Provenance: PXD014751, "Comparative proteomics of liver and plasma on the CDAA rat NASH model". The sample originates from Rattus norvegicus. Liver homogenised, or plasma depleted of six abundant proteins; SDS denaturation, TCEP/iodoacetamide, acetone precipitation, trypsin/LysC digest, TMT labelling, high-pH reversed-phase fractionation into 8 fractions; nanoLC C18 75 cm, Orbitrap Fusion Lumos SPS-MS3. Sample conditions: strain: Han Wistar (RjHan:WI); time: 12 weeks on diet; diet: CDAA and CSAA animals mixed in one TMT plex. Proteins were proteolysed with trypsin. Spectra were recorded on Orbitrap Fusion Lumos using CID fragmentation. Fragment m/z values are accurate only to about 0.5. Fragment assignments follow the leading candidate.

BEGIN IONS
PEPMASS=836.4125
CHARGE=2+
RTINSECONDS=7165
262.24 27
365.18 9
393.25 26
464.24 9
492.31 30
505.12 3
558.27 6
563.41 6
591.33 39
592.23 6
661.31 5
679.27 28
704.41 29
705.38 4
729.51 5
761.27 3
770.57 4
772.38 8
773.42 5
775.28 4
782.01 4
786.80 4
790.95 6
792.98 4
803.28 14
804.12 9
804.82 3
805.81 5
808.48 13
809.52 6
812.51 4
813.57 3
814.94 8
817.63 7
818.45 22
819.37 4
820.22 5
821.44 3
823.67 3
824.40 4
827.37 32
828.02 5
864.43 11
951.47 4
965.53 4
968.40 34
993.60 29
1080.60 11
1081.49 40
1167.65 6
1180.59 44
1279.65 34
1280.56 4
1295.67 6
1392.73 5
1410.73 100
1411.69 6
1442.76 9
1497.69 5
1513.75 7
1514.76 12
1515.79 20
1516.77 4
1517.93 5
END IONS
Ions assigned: {"262.24": "y2", "505.12": "y4", "679.27": "y6", "808.48": "y7", "968.40": "y8", "1081.49": "y9", "1180.59": "y10", "1279.65": "y11", "393.25": "b1", "492.31": "b2", "591.33": "b3", "704.41": "b4", "864.43": "b5", "993.60": "b6", "1080.60": "b7", "1167.65": "b8", "1295.67": "b9", "1410.73": "b10", "1497.69": "b11", "661.31": "y6-H2O", "951.47": "y8-NH3", "1392.73": "b10-H2O", "365.18": "a1", "464.24": "a2", "563.41": "a3", "965.53": "a6", "827.37": "prec-H2O++", "705.38": "b4 isotope", "809.52": "y7 isotope", "1280.56": "y11 isotope", "1411.69": "b10 isotope"}
Sequences that fit:
1. [TMT6plex]-YVVLC[Carbamidomethyl]ESSQDSR, firm, 99%
PTMs: a TMT 6/10/11-plex tag on the N-terminus and carbamidomethylation on C5
Monoisotopic mass: 1670.8137 Da
Intensity explained: 74%
Protein: TBC1 domain family, member 15 (Tbc1d15, F7EZ89)
Residues: 180-191
Observed mass: 1670.810 Da